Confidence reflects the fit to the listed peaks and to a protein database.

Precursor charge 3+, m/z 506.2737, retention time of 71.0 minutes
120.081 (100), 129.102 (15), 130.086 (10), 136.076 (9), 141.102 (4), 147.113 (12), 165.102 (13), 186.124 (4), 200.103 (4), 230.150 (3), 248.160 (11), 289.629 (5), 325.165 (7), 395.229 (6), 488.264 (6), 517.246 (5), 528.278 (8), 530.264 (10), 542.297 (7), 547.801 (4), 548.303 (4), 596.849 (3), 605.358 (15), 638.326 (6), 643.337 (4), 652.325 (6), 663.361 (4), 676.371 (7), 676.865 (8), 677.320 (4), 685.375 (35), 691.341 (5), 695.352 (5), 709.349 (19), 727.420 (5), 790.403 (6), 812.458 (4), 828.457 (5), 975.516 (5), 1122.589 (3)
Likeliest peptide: FC(+57.02)NRVLK(+57.02)FFTK - fairly high, 90%
PTMs: carbamidomethylation on C2 and carbamidomethylation on K7
Calculated monoisotopic mass: 1515.8020 Da
Error: -1.8 ppm
Matched intensity: 67%
Order taken from the database: N3-R4
Peak assignments: 120.081: imm F, 129.102: y1-H2O, 130.086: y1-NH3, 147.113: y1, 230.150: y2-H2O, 248.160: y2, 289.629: b4²⁺, 395.229: y3, 488.264: b7²⁺, 542.297: y4, 596.849: y9-NH3²⁺, 605.358: y9²⁺, 676.371: y10-H2O²⁺, 676.865: y10-NH3²⁺, 677.320: b5, 685.375: y10²⁺, 727.420: y5, 790.403: b6, 975.516: b7, 1122.589: b8

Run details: Proteolysis was carried out with trypsin. Acquired on Orbitrap Exploris 480 with HCD.